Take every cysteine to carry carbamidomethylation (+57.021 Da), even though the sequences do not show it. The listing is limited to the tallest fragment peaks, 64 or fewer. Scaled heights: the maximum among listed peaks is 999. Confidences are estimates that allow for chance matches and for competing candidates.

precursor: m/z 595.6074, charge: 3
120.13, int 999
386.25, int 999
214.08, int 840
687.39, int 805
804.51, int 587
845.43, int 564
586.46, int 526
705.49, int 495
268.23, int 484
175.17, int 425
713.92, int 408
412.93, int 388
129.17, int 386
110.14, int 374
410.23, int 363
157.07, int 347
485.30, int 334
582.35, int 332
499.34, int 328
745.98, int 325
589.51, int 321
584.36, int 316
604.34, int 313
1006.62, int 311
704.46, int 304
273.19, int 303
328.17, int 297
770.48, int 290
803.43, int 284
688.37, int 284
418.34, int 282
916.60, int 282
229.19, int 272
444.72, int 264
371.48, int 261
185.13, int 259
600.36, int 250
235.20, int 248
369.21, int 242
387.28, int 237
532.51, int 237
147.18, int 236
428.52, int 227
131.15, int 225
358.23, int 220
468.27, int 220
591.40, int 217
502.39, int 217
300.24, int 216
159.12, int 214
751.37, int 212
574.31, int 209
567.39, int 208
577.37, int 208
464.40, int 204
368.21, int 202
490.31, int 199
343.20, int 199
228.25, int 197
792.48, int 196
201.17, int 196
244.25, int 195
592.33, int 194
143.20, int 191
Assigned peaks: 110.14 H immonium | 120.13 F immonium | 157.07 y1-H2O+ | 159.12 y3++ | 175.17 y1+ | 228.25 y2-H2O+ | 229.19 y2-NH3+ | 300.24 y3-NH3+ | 410.23 b3+ | 418.34 y4+ | 444.72 y8++ | 582.35 y10++ | 591.40 b9++ | 604.34 y6+ | 745.98 y13++ | 751.37 y7+ or b6-H2O+ | 770.48 b13++
Leading candidate: FM[Oxidation]DLVFQHM[Oxidation]ADTAAR
Estimated probability: 0.99
Not ruled out: none found
Modified residues: oxidation on M2 and oxidation on M9
Precursor error: -1.0 ppm
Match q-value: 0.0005

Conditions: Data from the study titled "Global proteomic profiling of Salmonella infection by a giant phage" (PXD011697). The sample originates from Salmonella phage SPN3US. Digested with trypsin. Spectra from Orbitrap Fusion Lumos. The fragment scans are low resolution (about ±0.5 m/z).